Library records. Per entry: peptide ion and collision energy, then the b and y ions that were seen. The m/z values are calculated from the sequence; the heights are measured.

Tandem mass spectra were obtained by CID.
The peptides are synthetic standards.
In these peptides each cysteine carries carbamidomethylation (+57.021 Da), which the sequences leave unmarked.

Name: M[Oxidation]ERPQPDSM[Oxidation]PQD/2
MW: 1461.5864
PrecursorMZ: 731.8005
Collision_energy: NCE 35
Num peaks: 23
262.103 1 y2
277.085 1 b2
359.156 65 y3
378.179 1 b6++
433.186 15 b3
479.208 1 b8++
506.192 7 y4
530.239 1 b4
552.726 4 b9++
593.224 4 y5
601.252 3 b10++
658.283 39 y11++
658.298 39 b5
665.282 52 b11++
755.350 1 b6
805.303 33 y7
870.377 10 b7
933.362 1 y8
957.409 10 b8
1030.415 12 y9
1104.445 100 b9
1186.516 2 y10
1201.498 1 b10

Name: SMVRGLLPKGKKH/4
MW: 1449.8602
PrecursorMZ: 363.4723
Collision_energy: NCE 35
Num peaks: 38
138.094 1 y3+++
156.077 3 y1
157.101 1 y4+++
219.080 3 b2
232.150 1 y6+++
235.148 1 y4++
237.628 1 b4++
266.139 1 b5++
269.845 1 y7+++
284.172 1 y2
299.195 1 y5++
307.540 1 y8+++
318.148 1 b3
322.681 1 b6++
326.547 1 y9+++
328.200 1 b9+++
347.208 1 b10+++
347.722 4 y6++
378.580 2 y10+++
379.223 1 b7++
389.906 1 b11+++
404.264 2 y7++
411.603 100 y11+++
427.749 1 b8++
432.604 6 b12+++
455.283 15 y12+++
469.288 1 y4
474.249 1 b4
489.316 1 y9++
491.797 1 b9++
531.271 1 b5
584.355 1 b11++
597.383 1 y5
616.901 1 y11++
644.355 1 b6
694.436 1 y6
757.439 1 b7
807.520 1 y7

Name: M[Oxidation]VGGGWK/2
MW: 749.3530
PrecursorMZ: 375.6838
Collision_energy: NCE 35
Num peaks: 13
147.113 24 y1
224.121 3 y4++
247.111 30 b2
302.166 4 y6++
304.133 9 b3
333.192 7 y2
361.154 31 b4
390.214 2 y3
418.175 2 b5
447.235 8 y4
504.257 100 y5
603.325 11 y6
604.255 10 b6

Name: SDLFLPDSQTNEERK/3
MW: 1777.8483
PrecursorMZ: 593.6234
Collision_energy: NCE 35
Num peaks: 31
203.066 4 b2
216.632 1 y3++
281.153 1 y4++
303.214 1 y2
316.150 17 b3
338.175 1 y5++
388.698 1 y6++
432.257 1 y3
452.728 1 y7++
463.219 15 b4
553.757 3 y9++
561.299 1 y4
576.303 27 b5
658.826 90 y11++
673.356 1 b6
675.342 1 y5
732.360 100 y12++
776.390 1 y6
788.902 45 y13++
816.879 1 b14++
846.415 3 y14++
875.415 1 b8
904.448 1 y7
991.480 1 y8
1003.473 1 b9
1104.521 1 b10
1106.507 1 y9
1203.560 1 y10
1218.564 1 b11
1316.644 1 y11
1347.606 1 b12

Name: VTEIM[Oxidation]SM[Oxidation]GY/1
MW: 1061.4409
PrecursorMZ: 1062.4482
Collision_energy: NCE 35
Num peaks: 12
330.166 7 b3
386.138 9 y3
443.250 9 b4
473.170 36 y4
590.285 60 b5
620.205 100 y5
677.317 20 b6
733.290 73 y6
824.353 99 b7
862.332 21 y7
881.374 56 b8
963.380 8 y8

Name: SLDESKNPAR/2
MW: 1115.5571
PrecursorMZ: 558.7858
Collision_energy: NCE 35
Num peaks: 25
175.119 10 y1
201.123 12 b2
246.156 4 y2
293.177 2 y5++
316.150 20 b3
336.693 12 y6++
343.209 55 y3
387.685 4 b7++
401.214 29 y7++
436.211 6 b8++
445.193 16 b4
457.252 92 y4
458.728 100 y8++
471.730 6 b9++
515.270 20 y9++
532.225 30 b5
585.347 32 y5
660.320 11 b6
672.379 71 y6
774.363 33 b7
801.421 28 y7
871.416 3 b8
916.448 50 y8
942.453 13 b9
1029.532 1 y9

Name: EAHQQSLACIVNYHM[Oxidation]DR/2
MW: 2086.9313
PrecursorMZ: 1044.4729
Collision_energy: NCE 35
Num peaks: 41
338.146 5 b3
433.212 1 b8++
437.181 10 y3
466.204 10 b4
513.227 1 b9++
569.769 1 b10++
574.240 32 y4
594.263 18 b5
612.268 1 y9++
676.325 1 b12++
681.295 11 b6
704.329 1 y11++
737.304 25 y5
747.845 1 y12++
794.379 26 b7
811.874 2 y13++
826.386 6 b14++
851.346 79 y6
865.416 39 b8
875.904 21 y14++
899.904 3 b15++
944.433 100 y15++
950.415 58 y7
957.417 3 b16++
979.952 28 y16++
1025.447 24 b9
1063.499 22 y8
1138.531 29 b10
1223.530 63 y9
1237.599 50 b11
1294.567 78 y10
1351.642 21 b12
1407.651 26 y11
1494.683 44 y12
1514.706 29 b13
1622.741 24 y13
1651.765 12 b14
1750.800 11 y14
1798.800 3 b15
1913.827 16 b16
1958.896 1 y16

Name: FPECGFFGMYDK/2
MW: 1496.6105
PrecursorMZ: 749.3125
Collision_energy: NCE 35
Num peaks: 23
245.128 3 b2
262.140 7 y2
374.171 6 b3
425.203 9 y3
454.205 1 y7++
534.202 3 b4
556.244 4 y4
562.731 1 y9++
591.223 3 b5
613.265 18 y5
675.778 100 y11++
738.292 5 b6
760.333 15 y6
885.360 4 b7
907.402 5 y7
942.381 5 b8
964.423 22 y8
1073.422 9 b9
1124.454 23 y9
1236.485 12 b10
1253.497 17 y10
1350.549 6 y11
1351.512 36 b11

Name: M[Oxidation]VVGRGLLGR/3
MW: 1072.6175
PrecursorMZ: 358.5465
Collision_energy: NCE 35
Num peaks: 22
173.116 4 y3++
175.119 2 y1
232.140 4 y2
247.111 12 b2
258.169 1 y5++
280.155 1 b5++
308.665 1 b6++
345.224 8 y3
346.180 7 b3
364.730 24 y7++
365.207 7 b7++
403.201 1 b4
414.264 100 y8++
421.749 1 b8++
450.260 1 b9++
458.309 1 y4
463.798 16 y9++
515.330 2 y5
559.302 1 b5
616.324 1 b6
671.431 1 y6
729.408 1 b7

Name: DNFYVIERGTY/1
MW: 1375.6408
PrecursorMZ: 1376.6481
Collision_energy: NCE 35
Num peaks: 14
496.251 4 y4
540.209 1 b4
625.294 1 y5
639.277 2 b5
738.378 1 y6
752.361 1 b6
837.446 1 y7
881.404 1 b7
1000.510 2 y8
1037.505 9 b8
1094.526 1 b9
1147.578 4 y9
1195.574 3 b10
1261.621 100 y10

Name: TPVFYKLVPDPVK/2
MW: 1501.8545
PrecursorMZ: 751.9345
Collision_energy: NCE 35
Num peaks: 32
246.181 2 y2
298.176 8 b3
343.234 84 y3
384.237 1 y7++
425.247 1 b7++
445.245 11 b4
448.284 1 y8++
458.261 3 y4
474.781 1 b8++
523.308 2 b9++
529.816 3 y9++
555.314 72 y5
603.350 15 y10++
608.308 13 b5
629.348 4 b11++
652.884 17 y11++
654.382 39 y6
678.882 5 b12++
701.411 25 y12++
736.403 16 b6
767.466 37 y7
849.487 29 b7
895.561 32 y8
948.555 95 b8
1045.608 4 b9
1058.625 43 y9
1160.635 100 b10
1205.693 36 y10
1257.688 1 b11
1304.761 9 y11
1356.756 14 b12
1401.814 1 y12